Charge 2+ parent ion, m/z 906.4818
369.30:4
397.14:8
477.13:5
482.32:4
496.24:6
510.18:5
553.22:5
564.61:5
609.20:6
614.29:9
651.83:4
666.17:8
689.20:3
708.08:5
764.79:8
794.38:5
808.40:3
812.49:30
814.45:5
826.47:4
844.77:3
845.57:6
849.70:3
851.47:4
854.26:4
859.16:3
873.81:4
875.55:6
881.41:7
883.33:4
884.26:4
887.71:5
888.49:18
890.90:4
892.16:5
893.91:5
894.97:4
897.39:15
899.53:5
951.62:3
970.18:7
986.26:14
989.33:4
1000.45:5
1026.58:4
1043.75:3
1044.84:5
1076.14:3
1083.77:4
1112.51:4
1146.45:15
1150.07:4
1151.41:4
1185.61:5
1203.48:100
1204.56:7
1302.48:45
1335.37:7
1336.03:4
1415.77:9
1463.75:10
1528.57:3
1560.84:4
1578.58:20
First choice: LAVLLVGC(cam)SSPTHQDSK [secure, 99%]
Formula: C77H130N22O26S
Precursor error: +13.4 ppm
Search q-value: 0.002
Protein's organism: Lactiplantibacillus plantarum
Cleavage: one end was not made by the enzyme
Fragment annotation:
369.30 a4
397.14 b4
477.13 y4
482.32 a5
510.18 b5
609.20 b6
614.29 y5
651.83 y12^2
666.17 b7
764.79 y14^2
794.38 y7-H2O
808.40 b8-H2O
812.49 y7
814.45 y15^2
826.47 b8
881.41 y8-H2O
897.39 precursor-H2O^2
986.26 y9
1000.45 b10
1146.45 y10
1203.48 y11
1204.56 y11+i
1302.48 y12
1415.77 y13
1463.75 b14
1528.57 y14
1578.58 b15

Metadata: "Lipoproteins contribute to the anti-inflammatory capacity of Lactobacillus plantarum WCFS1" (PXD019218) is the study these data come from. The material is from Lactiplantibacillus plantarum WCFS1. Sample conditions: strain: WCFS1; material: culture supernatant proteins; medium: chemically defined medium; extract: TCA precipitation, SDS-PAGE gel slices; genotype: lgt deletion mutant; fraction: gel slice 5. Protease for the digest: trypsin. Recorded with CID fragmentation (instrument: LTQ Orbitrap). MS2 resolution: low (0.5 m/z tolerance).